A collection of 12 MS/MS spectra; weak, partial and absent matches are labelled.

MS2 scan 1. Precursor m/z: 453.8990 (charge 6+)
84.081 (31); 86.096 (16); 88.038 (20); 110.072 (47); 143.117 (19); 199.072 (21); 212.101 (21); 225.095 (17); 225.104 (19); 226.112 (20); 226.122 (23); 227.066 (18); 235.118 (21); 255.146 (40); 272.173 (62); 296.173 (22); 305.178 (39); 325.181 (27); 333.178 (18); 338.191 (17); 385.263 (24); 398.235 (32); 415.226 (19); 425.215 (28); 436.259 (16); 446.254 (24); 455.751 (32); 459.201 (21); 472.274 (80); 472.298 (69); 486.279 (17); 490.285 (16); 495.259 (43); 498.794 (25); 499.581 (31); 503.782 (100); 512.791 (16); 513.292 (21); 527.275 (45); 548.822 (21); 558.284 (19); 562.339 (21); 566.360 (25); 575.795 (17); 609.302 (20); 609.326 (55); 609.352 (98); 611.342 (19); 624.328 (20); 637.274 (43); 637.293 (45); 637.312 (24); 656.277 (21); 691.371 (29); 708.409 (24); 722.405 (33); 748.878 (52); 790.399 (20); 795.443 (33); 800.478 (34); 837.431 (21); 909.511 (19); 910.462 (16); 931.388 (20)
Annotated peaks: 272.173 y2, 385.263 y3, 609.352 y5, 305.178 y5++, 708.409 y6, 795.443 y7, 503.782 y9++, 566.360 b5, 800.478 b7, 512.791 b9++, 691.371 b12++, 748.878 b13++, 499.581 b13+++, 255.146 y2-NH3, 296.173 y5-H2O++, 495.259 y9-NH3++, 436.259 b4-NH3, 790.399 b14-H2O++, 235.118 internal-PH, 558.284 internal-PHSHV, 84.081 immonium K-NH3, 86.096 immonium L/I, 88.038 immonium D, 110.072 immonium H, 513.292 b9++ 13C
Leading candidate: KPQVLPHSHVEEDTDPNSVHSIPR, probability 90%
Theoretical neutral mass: 2717.3521 Da | Precursor error: -0.7 ppm | Protein match: Fibulin-2 (FBLN2, P98095) | Organism: Homo sapiens | Observed mass: 2717.350 Da

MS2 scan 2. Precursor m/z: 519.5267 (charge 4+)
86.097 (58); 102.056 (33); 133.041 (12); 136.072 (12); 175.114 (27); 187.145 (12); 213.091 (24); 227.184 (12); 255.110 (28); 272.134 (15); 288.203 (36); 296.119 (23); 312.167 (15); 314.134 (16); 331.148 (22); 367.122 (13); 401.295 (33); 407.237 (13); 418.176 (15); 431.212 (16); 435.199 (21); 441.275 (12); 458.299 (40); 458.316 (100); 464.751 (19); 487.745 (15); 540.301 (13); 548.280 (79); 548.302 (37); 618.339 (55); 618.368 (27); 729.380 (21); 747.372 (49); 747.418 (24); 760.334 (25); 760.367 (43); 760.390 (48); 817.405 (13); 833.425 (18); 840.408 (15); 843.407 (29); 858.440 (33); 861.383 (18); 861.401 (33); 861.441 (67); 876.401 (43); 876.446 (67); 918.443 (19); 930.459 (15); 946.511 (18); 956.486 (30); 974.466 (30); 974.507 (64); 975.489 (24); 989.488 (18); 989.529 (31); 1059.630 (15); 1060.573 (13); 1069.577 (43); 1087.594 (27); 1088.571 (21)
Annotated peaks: 288.203 y2, 817.405 y7, 918.443 y8, 843.407 y16++, 956.486 y18++, 876.446 b8, 858.440 b8-H2O, 930.459 b9-NH3, 86.097 immonium L/I, 102.056 immonium E, 136.072 immonium Y
Leading candidate: YLLSQSSPAPLTAAEEELR, probability 90%
Theoretical neutral mass: 2074.0582 Da | Precursor error: +9.4 ppm | Protein match: Twinfilin-1 (TWF1, Q12792) | Organism: Homo sapiens | Observed mass: 2074.078 Da

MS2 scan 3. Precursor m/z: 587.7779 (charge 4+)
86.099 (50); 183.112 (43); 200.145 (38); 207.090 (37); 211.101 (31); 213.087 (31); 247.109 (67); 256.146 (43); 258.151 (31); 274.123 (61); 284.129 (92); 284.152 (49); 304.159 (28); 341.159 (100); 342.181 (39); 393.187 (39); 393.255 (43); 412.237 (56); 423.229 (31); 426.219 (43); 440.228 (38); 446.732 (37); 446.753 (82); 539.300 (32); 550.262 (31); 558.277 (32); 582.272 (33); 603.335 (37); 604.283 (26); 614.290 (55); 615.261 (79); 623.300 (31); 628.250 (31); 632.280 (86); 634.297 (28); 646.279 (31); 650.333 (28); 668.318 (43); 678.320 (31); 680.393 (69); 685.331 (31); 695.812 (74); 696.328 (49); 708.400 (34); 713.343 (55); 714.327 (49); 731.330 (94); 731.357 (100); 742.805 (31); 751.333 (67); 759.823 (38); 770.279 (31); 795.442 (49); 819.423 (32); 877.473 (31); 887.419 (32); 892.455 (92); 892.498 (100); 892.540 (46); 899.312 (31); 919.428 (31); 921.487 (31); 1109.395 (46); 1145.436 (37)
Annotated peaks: 393.255 y3, 668.318 y5, 919.428 y7, 646.279 y10++, 695.812 y11++, 759.823 y12++, 887.419 y15++, 632.280 b5, 731.357 b6, 751.333 y12-NH3++, 274.123 b2-H2O, 615.261 b5-NH3, 713.343 b6-H2O, 714.327 b6-NH3, 539.300 internal-PWGVV
Leading candidate: QYPWGVVQVENENHC[+57.0215]DFVK, probability 90%
Theoretical neutral mass: 2347.0692 Da | Precursor error: +5.7 ppm | Observed mass: 2347.082 Da

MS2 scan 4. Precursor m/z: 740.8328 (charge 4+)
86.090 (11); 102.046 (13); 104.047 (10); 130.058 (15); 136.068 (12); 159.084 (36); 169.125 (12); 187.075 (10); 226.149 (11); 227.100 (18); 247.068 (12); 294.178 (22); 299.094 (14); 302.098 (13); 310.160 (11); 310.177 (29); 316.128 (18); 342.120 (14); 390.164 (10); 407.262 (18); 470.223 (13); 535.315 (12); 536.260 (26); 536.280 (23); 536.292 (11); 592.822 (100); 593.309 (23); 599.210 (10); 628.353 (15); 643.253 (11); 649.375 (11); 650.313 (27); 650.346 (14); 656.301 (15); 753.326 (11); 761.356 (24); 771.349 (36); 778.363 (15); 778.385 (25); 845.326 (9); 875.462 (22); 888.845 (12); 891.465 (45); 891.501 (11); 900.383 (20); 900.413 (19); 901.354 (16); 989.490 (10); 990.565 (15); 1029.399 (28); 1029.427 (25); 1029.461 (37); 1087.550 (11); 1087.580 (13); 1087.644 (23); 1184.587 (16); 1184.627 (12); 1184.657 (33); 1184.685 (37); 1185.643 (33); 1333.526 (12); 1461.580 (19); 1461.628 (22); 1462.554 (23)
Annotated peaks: 310.177 y2, 536.280 y4, 650.313 y5, 778.363 y6, 891.465 y7, 1087.580 y9, 1184.627 y10, 592.822 y10++, 470.223 b4, 656.301 b5, 900.383 b7, 1029.427 b8, 888.845 b14++, 761.356 y6-NH3, 227.100 b4-NH3++, 753.326 b6-H2O, 302.098 internal-DGE, 390.164 internal-PEY
Leading candidate: KPEDWDEEMDGEWEPPVIQNPEYK, probability 90%
Theoretical neutral mass: 2959.2858 Da | Precursor error: +5.5 ppm | Protein match: Calreticulin (CALR, P27797) | Organism: Homo sapiens | Observed mass: 2959.302 Da

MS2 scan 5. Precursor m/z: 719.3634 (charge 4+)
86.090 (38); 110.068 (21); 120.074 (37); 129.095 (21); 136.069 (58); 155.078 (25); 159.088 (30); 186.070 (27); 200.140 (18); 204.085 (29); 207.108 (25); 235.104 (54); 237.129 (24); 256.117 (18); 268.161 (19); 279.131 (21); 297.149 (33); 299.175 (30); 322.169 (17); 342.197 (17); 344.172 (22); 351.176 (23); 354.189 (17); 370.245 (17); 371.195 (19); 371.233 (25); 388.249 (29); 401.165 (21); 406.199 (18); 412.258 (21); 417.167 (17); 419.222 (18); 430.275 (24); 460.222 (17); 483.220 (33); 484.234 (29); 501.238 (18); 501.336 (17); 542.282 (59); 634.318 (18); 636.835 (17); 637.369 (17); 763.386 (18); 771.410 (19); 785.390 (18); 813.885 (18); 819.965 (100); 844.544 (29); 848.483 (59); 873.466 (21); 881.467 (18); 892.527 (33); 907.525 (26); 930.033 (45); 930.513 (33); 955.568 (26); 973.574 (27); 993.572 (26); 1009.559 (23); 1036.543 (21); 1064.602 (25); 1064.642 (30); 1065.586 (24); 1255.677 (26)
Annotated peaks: 388.249 y3, 819.965 y16++, 848.483 y17++, 1065.586 y21++, 542.282 y5-H2O, 785.390 y7-H2O, 1255.677 y12-NH3
Leading candidate: DFPGAAGEISAYGPGLVSIAVVQDGDGRR, probability 60%
Observed mass: 2873.424 Da

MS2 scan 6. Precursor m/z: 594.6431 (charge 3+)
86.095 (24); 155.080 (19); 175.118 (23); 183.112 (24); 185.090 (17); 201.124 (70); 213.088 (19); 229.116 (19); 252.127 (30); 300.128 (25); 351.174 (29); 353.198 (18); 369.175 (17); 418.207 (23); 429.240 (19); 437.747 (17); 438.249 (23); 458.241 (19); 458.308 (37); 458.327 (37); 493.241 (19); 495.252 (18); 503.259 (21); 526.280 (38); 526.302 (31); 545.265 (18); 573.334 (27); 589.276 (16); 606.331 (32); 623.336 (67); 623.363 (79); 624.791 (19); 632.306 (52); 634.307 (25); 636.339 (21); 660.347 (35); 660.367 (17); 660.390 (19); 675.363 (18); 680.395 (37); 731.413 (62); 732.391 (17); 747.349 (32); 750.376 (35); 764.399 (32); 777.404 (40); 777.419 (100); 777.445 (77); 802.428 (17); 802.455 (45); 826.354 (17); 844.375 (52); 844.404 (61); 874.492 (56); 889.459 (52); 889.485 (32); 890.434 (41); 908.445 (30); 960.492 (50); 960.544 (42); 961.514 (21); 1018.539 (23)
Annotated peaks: 429.240 y5, 526.302 y6, 623.363 y7, 777.419 y9, 874.492 y10, 437.747 y10++, 1018.539 y12, 764.399 b9, 908.445 b11, 606.331 y7-NH3, 890.434 b11-H2O, 493.241 internal-PPGPSG, 86.095 immonium L/I
Leading candidate: TGPPGPSGISGPPGPPGPAGK, probability 90%
Theoretical neutral mass: 1780.9108 Da | Precursor error: -1.9 ppm | Protein match: Collagen alpha-2(I) chain (COL1A2, P08123) | Organism: Homo sapiens | Observed mass: 1780.907 Da

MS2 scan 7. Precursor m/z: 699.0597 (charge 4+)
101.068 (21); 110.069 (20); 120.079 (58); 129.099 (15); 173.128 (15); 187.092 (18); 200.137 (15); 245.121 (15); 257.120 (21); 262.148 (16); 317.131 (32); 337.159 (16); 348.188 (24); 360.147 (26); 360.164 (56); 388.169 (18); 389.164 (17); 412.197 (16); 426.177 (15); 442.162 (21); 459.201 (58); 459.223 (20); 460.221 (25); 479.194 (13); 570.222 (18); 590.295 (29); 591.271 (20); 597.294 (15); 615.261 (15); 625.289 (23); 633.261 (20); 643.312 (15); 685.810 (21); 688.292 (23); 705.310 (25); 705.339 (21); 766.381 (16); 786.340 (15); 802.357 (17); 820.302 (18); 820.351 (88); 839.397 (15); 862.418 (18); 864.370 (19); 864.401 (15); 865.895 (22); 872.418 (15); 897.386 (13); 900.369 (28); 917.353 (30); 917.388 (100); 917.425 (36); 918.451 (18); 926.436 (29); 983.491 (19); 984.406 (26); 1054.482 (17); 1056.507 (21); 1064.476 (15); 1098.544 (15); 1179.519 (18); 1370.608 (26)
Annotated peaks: 348.188 y3, 590.295 y5, 705.310 y6, 820.351 y7, 917.388 y8, 459.201 y8++, 1064.476 y9, 317.131 b3, 388.169 b4, 633.261 b7, 1370.608 b14, 685.810 b14++, 459.223 y4-NH3, 688.292 y6-NH3, 900.369 y8-NH3, 615.261 b7-H2O, 337.159 internal-HAQ, 110.069 immonium H, 120.079 immonium F
Leading candidate: MGQAGSTISNSHAQPFDFPDDNQNSK, probability 90%
Theoretical neutral mass: 2792.2096 Da | Precursor error: +0.0 ppm | Protein match: Gap junction alpha-1 protein (GJA1, P17302) | Organism: Homo sapiens | Observed mass: 2792.210 Da

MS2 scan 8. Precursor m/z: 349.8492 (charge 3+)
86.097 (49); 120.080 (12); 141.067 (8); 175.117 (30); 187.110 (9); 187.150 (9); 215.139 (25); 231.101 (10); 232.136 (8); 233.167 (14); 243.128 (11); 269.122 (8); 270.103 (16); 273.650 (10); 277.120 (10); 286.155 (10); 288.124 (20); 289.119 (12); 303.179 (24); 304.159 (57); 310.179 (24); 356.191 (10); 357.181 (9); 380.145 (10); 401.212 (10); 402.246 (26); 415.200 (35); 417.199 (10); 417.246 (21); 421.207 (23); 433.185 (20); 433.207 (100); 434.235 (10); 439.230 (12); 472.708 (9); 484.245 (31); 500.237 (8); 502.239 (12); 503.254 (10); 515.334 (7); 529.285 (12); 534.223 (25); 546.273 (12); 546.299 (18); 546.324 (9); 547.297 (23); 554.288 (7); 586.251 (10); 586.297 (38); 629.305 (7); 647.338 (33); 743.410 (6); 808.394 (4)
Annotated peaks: 175.117 y1, 304.159 y2, 433.207 y3, 546.299 y4, 273.650 y4++, 647.338 y5, 288.124 b3, 401.212 b4, 286.155 y2-H2O, 415.200 y3-H2O, 743.410 y6-NH3, 484.245 b5-H2O, 215.139 internal-TL, 86.097 immonium L/I
Leading candidate: ADTLTLEER, probability 99%
Theoretical neutral mass: 1046.5244 Da | Precursor error: +1.3 ppm | Protein match: Septin-9 (SEPTIN9, Q9UHD8) | Organism: Homo sapiens | Observed mass: 1046.526 Da

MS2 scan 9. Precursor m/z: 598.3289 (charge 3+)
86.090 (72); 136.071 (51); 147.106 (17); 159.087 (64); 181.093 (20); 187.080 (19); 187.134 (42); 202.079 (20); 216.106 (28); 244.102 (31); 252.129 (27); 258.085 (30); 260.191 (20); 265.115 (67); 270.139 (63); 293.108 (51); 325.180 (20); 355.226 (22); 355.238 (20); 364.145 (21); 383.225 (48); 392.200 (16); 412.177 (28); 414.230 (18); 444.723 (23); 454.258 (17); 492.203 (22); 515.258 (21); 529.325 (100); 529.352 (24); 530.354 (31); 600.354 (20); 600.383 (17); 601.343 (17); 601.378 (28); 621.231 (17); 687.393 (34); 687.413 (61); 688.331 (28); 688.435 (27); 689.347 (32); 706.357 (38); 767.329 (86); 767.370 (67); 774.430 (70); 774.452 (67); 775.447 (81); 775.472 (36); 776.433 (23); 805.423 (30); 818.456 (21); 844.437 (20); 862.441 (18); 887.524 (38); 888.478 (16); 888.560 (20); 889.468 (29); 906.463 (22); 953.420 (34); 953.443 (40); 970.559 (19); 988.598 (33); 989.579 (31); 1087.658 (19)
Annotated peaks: 529.325 y5, 600.383 y6, 687.413 y7, 774.430 y8, 887.524 y9, 293.108 b2, 364.145 b3, 492.203 b5, 805.423 b8, 906.463 b9, 970.559 y10-H2O, 688.331 b7-H2O, 265.115 a2, 383.225 internal-PTAI
Leading candidate: YEAAGTLVTLSSAPTAIK, probability 99%
Theoretical neutral mass: 1791.9618 Da | Precursor error: +1.7 ppm | Protein match: Coatomer subunit beta (COPB1, P53618) | Organism: Homo sapiens | Observed mass: 1791.965 Da

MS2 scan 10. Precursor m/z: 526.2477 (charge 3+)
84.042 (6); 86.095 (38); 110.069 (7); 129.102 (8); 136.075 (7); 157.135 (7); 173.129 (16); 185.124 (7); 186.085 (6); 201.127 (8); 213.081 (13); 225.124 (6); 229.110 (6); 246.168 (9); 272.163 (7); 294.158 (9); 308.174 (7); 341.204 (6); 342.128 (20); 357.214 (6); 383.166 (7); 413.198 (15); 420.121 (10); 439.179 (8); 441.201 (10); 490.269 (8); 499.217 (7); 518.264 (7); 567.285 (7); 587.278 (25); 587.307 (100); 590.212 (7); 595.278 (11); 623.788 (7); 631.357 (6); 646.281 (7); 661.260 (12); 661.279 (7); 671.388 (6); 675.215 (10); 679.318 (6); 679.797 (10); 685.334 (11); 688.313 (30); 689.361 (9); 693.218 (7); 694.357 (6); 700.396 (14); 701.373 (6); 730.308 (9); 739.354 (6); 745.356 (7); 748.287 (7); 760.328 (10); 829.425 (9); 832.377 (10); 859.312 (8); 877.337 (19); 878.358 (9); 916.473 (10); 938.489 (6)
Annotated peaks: 587.307 y5, 294.158 y5++, 700.396 y6, 829.425 y7, 916.473 y8, 272.163 b3, 661.260 b7, 748.287 b8, 877.337 b9, 129.102 y1-H2O, 357.214 y3-H2O, 859.312 b9-H2O, 157.135 a2, 420.121 internal-SGC[+57.0215]D, 441.201 internal-PDEV, 86.095 immonium L/I
Leading candidate: LASGC[+57.0215]DGSEIPDEVK, probability 90%
Theoretical neutral mass: 1575.7087 Da | Precursor error: +8.0 ppm | Protein match: STE20/SPS1-related proline-alanine-rich protein kinase (STK39, Q9UEW8) | Organism: Homo sapiens | Observed mass: 1575.721 Da

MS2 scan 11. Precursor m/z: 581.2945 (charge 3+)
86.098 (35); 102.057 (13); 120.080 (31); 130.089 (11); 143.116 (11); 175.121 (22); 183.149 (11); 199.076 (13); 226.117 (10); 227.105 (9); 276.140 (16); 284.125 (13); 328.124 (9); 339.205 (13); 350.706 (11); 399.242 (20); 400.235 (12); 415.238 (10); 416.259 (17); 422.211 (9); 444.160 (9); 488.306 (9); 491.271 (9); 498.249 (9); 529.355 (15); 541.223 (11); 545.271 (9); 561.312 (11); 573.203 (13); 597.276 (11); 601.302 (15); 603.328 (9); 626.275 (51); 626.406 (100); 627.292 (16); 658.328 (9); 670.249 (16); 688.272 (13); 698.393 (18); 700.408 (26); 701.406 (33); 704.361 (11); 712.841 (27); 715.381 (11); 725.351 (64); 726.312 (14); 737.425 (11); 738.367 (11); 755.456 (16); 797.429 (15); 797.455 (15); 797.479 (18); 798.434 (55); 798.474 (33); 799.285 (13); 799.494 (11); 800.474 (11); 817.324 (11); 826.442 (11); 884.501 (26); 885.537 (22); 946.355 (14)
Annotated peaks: 175.121 y1, 416.259 y3, 529.355 y4, 626.406 y5, 755.456 y6, 884.501 y7, 712.841 y12++, 415.238 b4, 601.302 b6, 399.242 y3-NH3, 737.425 y6-H2O, 143.116 a2, 284.125 internal-PEG, 339.205 internal-PLQ, 444.160 internal-EGPC[+57.0215], 86.098 immonium L/I, 102.057 immonium E, 120.080 immonium F
Leading candidate: AVFPEGPC[+57.0215]EEPLQLR, probability 99%
Theoretical neutral mass: 1740.8505 Da | Precursor error: +6.4 ppm | Protein match: Arf-GAP with Rho-GAP domain, ANK repeat and PH domain-containing protein 1 (ARAP1, Q96P48) | Organism: Homo sapiens | Observed mass: 1740.862 Da

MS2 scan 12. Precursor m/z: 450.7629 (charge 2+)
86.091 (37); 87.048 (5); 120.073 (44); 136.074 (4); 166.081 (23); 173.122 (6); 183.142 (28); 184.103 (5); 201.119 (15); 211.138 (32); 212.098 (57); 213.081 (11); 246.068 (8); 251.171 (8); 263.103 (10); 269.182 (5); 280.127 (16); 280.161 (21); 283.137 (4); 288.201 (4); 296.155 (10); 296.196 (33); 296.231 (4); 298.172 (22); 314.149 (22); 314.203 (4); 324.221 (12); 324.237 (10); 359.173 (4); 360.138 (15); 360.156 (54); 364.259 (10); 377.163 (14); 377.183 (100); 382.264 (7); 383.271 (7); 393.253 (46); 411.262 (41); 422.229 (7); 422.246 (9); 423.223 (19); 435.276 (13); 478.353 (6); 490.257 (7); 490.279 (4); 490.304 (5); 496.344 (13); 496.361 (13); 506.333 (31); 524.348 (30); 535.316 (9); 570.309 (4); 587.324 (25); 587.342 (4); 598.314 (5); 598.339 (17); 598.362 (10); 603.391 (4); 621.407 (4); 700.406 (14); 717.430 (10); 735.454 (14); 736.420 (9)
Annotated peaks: 288.201 y2, 490.257 y4, 587.324 y5, 314.203 b3, 411.262 b4, 296.196 b3-H2O, 393.253 b4-H2O
Leading candidate: LLSPDSIR, probability 80%
Observed mass: 899.511 Da

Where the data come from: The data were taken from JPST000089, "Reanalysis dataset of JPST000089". Species: Homo sapiens. Peptides were generated by digestion with trypsin. The peptides were measured on TripleTOF 5600.